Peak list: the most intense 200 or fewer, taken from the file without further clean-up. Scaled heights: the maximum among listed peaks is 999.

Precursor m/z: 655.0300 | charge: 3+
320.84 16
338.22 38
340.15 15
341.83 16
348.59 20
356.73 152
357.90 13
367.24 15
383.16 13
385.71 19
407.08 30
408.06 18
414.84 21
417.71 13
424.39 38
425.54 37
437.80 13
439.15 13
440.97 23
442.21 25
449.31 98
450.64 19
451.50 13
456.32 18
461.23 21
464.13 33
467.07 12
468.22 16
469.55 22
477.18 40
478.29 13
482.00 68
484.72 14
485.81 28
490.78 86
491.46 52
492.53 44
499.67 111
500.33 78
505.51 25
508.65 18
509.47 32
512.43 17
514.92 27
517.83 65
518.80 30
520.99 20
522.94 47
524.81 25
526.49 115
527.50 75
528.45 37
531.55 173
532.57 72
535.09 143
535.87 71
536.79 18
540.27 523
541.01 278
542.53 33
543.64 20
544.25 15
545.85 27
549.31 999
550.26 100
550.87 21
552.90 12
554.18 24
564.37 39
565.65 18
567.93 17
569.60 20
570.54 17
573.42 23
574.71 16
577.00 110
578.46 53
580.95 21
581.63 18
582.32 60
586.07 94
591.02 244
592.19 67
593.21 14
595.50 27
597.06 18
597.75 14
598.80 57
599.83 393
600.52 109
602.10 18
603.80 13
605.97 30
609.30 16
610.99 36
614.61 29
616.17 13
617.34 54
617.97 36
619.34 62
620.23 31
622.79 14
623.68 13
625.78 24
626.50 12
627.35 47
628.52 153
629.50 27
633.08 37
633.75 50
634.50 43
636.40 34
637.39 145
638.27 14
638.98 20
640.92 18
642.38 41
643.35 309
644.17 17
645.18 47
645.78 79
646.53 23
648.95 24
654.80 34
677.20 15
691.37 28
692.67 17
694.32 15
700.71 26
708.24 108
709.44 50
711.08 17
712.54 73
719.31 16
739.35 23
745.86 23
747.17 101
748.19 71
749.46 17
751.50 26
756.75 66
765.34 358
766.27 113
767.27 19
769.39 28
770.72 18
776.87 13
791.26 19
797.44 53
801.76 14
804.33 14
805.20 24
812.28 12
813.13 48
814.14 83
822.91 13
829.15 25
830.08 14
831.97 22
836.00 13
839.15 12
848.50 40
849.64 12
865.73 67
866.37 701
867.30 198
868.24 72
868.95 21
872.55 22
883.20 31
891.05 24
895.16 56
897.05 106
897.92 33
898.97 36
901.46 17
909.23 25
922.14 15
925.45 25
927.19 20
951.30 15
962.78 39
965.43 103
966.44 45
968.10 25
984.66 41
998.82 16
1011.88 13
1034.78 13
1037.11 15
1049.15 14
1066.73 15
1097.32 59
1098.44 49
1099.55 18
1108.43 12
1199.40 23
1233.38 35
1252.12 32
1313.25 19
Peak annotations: {"356.73": "b7++", "449.31": "b9++", "490.78": "b10-H2O++", "499.67": "b10++", "540.27": "b11-H2O++", "549.31": "b11++", "599.83": "b12++", "628.52": "b13++", "708.24": "y6", "709.44": "y6 iso1", "765.34": "y7", "766.27": "y7 iso1", "769.39": "b8", "866.37": "y8", "867.30": "y8 iso1", "897.05": "y17++", "965.43": "y9", "966.44": "y9 iso1"}
Possible identities:
- LGAKRADGQTVTGGSILYR 99%
Calculated mass: 1962.0647 Da
Precursor error: +1.8 ppm
Bonds covered: 8 of 18
Protein match: Large ribosomal subunit protein bL27 (rpmA, A0A2T5IR69)
Position in protein: 29-47
Organism: Trichococcus patagoniensis
Precursor neutral mass: 1962.068 Da
Residues whose order the peaks leave open: L1-G2, A3-D7, G14-R19

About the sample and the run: The sample was sourced from Trichococcus patagoniensis. Sample details: strain: DSM 18806T; material: cells; treatment: growth at 30 °C; extract: French press lysate, in-gel tryptic digest; fraction: gel slice d. Cleaved with trypsin. Peptides were fragmented with CID and the spectra were recorded on LTQ Orbitrap. Low-resolution MS/MS; allow 0.5 m/z on fragment masses.